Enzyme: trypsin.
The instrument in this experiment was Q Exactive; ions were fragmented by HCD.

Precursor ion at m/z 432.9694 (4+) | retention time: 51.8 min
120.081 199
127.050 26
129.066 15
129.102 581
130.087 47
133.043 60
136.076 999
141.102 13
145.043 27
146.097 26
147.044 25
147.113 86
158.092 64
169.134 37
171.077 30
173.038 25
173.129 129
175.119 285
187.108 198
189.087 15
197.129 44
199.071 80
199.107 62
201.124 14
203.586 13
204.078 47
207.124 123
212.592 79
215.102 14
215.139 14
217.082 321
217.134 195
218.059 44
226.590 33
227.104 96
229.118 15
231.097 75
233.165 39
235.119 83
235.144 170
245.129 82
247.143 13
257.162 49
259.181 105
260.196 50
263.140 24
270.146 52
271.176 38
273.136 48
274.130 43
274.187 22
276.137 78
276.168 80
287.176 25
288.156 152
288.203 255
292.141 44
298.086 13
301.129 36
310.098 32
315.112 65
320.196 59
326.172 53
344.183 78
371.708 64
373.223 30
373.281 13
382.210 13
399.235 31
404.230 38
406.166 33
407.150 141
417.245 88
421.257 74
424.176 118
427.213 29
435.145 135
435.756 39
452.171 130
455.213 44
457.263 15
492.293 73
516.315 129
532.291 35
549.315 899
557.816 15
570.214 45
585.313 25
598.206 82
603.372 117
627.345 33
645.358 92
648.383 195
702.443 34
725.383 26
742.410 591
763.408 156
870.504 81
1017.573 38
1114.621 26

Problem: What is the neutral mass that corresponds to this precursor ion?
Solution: Computed: 1727.848 Da. Method: (m/z − 1.00728) × 4.

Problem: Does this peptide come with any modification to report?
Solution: Yes, this peptide has carbamidomethylation on C1.

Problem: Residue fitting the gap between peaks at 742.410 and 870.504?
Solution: They sit 128.094 apart, and that matches lysine (K) (residue mass 128.095).

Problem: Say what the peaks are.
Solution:
175.119: y1 +R
288.203: y2 +L
417.245: y3 +E
516.315: y4 +V
645.358: y5 +E
742.410: y6 +P
371.708: y6(2+)
870.504: y7 +K
435.756: y7(2+)
1017.573: y8 +F
1114.621: y9 +P
557.816: y9(2+)
218.059: b2 +C(cam)G
315.112: b3 +P
452.171: b4 +H
226.590: b4(2+)
158.092: y1-NH3
271.176: y2-NH3
399.235: y3-H2O
627.345: y5-H2O
725.383: y6-NH3
133.043: a1
424.176: a4
292.141: internal-GPH
326.172: internal-PEV
373.223: internal-PFK
455.213: internal-PEVE
120.081: immonium F
136.076: immonium Y

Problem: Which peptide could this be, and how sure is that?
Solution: C(cam)GPHYPFKPEVELR
Confidence in the match: confident, 99%

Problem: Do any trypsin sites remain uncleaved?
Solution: Count: 0.

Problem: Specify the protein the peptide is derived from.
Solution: Asparaginase (TDE_0198, Q73R93), residues 104 to 117.